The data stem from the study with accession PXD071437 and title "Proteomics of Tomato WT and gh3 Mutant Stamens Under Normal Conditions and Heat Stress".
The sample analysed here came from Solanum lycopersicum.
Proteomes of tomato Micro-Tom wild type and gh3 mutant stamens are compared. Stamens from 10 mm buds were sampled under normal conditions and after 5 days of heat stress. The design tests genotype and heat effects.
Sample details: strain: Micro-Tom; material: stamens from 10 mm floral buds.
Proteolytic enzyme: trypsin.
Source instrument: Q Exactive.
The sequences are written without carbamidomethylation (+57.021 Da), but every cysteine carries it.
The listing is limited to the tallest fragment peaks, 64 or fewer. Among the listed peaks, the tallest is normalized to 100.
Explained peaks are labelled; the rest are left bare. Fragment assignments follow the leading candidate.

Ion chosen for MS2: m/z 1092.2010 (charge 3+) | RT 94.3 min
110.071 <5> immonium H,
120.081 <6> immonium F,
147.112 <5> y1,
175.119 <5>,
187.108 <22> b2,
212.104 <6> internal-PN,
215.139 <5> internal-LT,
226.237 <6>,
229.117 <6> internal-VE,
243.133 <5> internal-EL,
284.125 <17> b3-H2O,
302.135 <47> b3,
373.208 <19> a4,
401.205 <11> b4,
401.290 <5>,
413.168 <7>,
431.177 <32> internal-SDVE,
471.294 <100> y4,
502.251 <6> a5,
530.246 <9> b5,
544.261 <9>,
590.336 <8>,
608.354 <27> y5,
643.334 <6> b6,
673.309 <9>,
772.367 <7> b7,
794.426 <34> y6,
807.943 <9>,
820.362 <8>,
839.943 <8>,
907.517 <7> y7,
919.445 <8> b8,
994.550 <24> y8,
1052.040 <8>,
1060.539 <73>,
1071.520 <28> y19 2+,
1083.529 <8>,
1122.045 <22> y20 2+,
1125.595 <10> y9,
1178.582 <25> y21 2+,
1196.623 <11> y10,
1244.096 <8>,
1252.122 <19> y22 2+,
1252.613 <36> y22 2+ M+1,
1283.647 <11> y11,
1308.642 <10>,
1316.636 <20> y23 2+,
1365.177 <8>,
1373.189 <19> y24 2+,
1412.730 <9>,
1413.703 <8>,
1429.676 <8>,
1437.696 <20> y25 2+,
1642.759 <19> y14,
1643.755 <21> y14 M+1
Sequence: VSDVELEFLTGSNKIDDESAMSLWHPNLK
Assignment confidence: 99%
Molecular formula: C144H224N36O49S
Share of listed intensity explained: 76%
Bonds covered: 19 of 28
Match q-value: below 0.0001
Protein: Fructokinase-2 (FRK2, Q42896)
Neutral mass: 3273.581 Da
Residues the ladder does not order: V1-S2, G11-I15, D16-E18, P26-L28